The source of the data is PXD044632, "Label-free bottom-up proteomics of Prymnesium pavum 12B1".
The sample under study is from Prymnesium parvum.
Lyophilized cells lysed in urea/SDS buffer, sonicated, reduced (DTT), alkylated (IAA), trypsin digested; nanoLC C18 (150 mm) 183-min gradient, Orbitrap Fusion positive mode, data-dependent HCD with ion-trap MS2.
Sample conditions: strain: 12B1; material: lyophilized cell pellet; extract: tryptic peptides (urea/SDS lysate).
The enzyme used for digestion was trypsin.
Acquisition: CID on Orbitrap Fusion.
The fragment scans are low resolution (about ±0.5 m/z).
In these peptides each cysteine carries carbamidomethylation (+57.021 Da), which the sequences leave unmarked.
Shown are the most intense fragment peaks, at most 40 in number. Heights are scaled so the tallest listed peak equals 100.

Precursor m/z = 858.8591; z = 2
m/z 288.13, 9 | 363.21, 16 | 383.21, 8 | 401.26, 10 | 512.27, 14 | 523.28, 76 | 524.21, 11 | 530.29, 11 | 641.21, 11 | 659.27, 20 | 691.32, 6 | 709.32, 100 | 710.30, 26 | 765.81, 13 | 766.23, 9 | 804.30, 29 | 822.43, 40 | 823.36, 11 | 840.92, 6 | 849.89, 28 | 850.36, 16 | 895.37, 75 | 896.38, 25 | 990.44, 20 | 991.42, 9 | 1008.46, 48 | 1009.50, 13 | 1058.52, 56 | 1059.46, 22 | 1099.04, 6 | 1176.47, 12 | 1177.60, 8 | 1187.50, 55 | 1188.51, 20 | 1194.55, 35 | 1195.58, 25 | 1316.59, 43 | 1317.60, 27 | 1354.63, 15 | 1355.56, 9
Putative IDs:
  GETLEEYWWCTDK (99%)
Cleavages seen: 9 of 12 | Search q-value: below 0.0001 | Observed mass: 1715.704 Da | Residues the ladder does not order: G1-E2, T11-K13
Ion assignments: 363.21 is y3 +TDK; 523.28 is y4 +C; 709.32 is y5 +W; 895.37 is y6 +W; 1058.52 is y7 +Y; 1187.50 is y8 +E; 1316.59 is y9 +E; 765.81 is y11²⁺ +TL; 288.13 is b3 +GET; 401.26 is b4 +L; 530.29 is b5 +E; 659.27 is b6 +E; 822.43 is b7 +Y; 1008.46 is b8 +W; 1194.55 is b9 +W; 1354.63 is b10 +C; 691.32 is y5-H2O; 383.21 is b4-H2O; 512.27 is b5-H2O; 804.30 is b7-H2O; 990.44 is b8-H2O; 1176.47 is b9-H2O; 849.89 is precursor-H2O²⁺; 524.21 is y4+i; 710.30 is y5+i; 823.36 is b7+i; 896.38 is y6+i; 991.42 is b8-H2O+i; 1009.50 is b8+i; 1059.46 is y7+i; 1177.60 is b9-H2O+i; 1188.51 is y8+i; 1195.58 is b9+i; 1317.60 is y9+i; 1355.56 is b10+i